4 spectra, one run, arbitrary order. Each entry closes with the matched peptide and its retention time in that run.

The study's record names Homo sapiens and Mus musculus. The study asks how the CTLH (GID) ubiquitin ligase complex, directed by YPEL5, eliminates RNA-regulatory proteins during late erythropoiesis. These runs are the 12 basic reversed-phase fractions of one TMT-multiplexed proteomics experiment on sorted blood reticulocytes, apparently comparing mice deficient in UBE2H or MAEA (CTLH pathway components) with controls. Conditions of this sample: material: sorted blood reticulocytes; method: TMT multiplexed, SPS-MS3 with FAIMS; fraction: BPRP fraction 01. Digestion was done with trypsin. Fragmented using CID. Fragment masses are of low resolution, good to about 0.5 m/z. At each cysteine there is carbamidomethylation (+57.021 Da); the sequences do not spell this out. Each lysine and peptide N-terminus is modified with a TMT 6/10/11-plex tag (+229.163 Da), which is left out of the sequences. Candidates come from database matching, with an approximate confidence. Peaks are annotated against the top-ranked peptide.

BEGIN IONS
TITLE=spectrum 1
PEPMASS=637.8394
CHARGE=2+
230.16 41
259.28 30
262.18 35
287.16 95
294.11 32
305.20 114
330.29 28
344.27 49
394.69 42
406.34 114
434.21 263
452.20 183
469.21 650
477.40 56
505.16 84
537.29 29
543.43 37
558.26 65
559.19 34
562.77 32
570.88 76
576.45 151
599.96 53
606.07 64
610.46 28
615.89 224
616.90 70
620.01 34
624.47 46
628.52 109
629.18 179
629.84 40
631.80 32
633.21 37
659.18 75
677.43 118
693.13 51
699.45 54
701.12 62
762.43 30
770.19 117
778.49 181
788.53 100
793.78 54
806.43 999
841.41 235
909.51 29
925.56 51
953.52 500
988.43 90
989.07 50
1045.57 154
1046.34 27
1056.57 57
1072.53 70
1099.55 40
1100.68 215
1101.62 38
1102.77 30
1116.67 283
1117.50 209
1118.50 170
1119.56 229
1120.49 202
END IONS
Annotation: y3 (469.21) | y5 (699.45) | y7 (841.41) | y8 (988.43) | b1 (287.16) | b2 (434.21) | b3 (505.16) | b4 (576.45) | b5 (677.43) | b6 (806.43) | b7 (953.52) | b8 (1100.68) | y2-NH3 (305.20) | y3-NH3 (452.20) | b4-H2O (558.26) | a1 (259.28) | a2 (406.34) | a8 (1072.53) | b8 M+1 (1101.62)
Putative IDs:
1. GFAATEFFR: 99%
Recorded at 61.1 min

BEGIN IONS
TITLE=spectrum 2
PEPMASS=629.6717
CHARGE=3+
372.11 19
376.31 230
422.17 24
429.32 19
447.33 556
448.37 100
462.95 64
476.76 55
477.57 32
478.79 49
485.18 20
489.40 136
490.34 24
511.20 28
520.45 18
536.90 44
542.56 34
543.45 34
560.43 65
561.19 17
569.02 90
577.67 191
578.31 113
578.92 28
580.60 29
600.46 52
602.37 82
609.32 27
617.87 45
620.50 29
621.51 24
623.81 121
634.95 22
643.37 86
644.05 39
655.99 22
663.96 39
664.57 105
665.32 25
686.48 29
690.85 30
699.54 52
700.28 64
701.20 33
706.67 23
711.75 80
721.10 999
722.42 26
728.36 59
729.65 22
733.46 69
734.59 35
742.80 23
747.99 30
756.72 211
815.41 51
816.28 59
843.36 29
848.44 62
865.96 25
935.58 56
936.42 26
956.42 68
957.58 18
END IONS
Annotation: y1 (376.31) | y2 (489.40) | y3 (602.37) | y4 (733.46) | y5 (848.44) | y6 (935.58) | b4 (815.41) | b7++ (577.67) | b8++ (643.37) | b10++ (756.72) | b7-H2O++ (569.02) | precursor-H2O+++ (623.81) | y2 M+1 (490.34) | y4 M+1 (734.59) | y6 M+1 (936.42)
Putative IDs:
1. WFHDHSDMLLK: 99%
Recorded at 50.7 min

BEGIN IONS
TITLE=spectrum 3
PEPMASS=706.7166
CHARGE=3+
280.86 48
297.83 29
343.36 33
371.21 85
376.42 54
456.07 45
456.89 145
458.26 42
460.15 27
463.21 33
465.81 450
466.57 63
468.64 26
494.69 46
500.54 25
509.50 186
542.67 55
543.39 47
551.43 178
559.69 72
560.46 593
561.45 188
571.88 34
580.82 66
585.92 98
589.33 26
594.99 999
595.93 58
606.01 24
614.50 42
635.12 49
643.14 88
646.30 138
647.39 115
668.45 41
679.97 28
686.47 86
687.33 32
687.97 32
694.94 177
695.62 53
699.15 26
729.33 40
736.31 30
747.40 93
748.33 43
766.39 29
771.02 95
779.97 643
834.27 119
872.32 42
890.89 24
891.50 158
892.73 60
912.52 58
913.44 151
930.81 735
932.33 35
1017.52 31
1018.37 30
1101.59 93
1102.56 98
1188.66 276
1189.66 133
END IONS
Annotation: y1 (376.42) | y2 (463.21) | y3 (560.46) | y4 (647.39) | y7++ (465.81) | y8 (1017.52) | y8++ (509.50) | y10++ (614.50) | y11++ (643.14) | b4 (646.30) | b5 (747.40) | b7 (891.50) | b9 (1101.59) | b9++ (551.43) | b10 (1188.66) | b10++ (594.99) | b14++ (779.97) | y3-NH3 (543.39) | y7-H2O (912.52) | y7-NH3 (913.44) | b5-H2O (729.33) | b10-H2O++ (585.92) | b14-H2O++ (771.02) | y12++ or y5-H2O (686.47) | y3 M+1 (561.45) | b5 M+1 (748.33) | b10 M+1 (1189.66)
Putative IDs:
1. TESVTSGPLSPEGSPSK: 99%
Recorded at 27.7 min

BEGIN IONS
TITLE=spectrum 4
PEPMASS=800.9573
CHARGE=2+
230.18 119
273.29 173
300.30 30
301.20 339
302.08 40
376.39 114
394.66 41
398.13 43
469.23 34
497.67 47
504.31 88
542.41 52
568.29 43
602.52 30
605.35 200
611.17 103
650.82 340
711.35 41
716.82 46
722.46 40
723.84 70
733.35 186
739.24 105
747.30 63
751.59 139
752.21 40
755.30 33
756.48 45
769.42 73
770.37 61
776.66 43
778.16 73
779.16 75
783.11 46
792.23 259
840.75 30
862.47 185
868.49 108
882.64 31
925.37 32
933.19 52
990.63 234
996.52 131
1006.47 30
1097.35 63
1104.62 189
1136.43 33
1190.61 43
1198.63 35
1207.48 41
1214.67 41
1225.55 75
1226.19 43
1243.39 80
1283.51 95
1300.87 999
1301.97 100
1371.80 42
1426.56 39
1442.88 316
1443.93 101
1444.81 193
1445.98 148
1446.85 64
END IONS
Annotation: y1 (376.39) | y2 (504.31) | y3 (605.35) | y4 (733.35) | y5 (862.47) | y7 (990.63) | y8 (1104.62) | y9++ (602.52) | y10 (1300.87) | y10++ (650.82) | b1 (301.20) | b2 (398.13) | b4 (611.17) | b7 (868.49) | b8 (996.52) | b10 (1225.55) | b6-NH3 (722.46) | a1 (273.29) | a3 (469.23) | precursor-H2O++ (792.23) | y10 M+1 (1301.97)
Putative IDs:
1. APVNGAEQTQK: 99%
Recorded at 11.4 min